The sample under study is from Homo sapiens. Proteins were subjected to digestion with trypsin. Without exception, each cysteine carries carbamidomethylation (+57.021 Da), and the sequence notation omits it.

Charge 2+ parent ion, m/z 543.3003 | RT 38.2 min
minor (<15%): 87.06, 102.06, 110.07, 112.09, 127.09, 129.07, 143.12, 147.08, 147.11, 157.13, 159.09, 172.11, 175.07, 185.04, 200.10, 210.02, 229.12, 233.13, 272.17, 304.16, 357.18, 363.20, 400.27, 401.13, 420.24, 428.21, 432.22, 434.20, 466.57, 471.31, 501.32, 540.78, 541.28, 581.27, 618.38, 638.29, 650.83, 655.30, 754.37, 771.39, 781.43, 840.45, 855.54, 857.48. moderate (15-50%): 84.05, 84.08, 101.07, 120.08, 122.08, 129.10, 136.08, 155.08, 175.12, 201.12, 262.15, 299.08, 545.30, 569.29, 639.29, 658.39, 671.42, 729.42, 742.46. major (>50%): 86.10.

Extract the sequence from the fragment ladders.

Neutral precursor mass: 1084.586 Da, from m/z 543.3003 at charge 2+.

y series from the C-terminal end, starting value H2O + H+ (19.018):
y1 175.12: +156.10 = R
y2 304.16: +129.04 = E
y3 432.22: +128.06 = Q
y4 545.30: +113.08 = L/I
y5 658.39: +113.09 = L/I
y6 729.42: +71.03 = A
y7 857.48: +128.06 = Q
Step from the last y ion to MH+: 228.11 = possibly D + L/I, or E + V

The b series goes from the N-terminus, and its starting value is a proton (1.007):
b2 229.12: +228.11 = possibly D + L/I, or E + V, or M + P
b3 357.18: +128.06 = Q
b4 428.21: +71.03 = A

Together the steps give <gap 228.11>QALLQER, with each open stretch written as its mass. I and L are not distinguished.

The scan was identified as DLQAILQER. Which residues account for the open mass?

- DL: calculated 228.111, observed 228.11
Calculated mass 1084.588 Da; observed 1084.586 Da.

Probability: 0.99
Explained peaks:
- 84.05: immonium E-H2O
- 86.10: immonium L/I
- 101.07: immonium Q
- 102.06: immonium E
- 112.09: immonium R-NH3
- 175.12: y1
- 201.12: a2
- 229.12: b2
- 304.16: y2
- 357.18: b3
- 420.24: y7-H2O(2+)
- 428.21: b4
- 432.22: y3
- 545.30: y4
- 658.39: y5
- 729.42: y6
- 840.45: y7-NH3
- 857.48: y7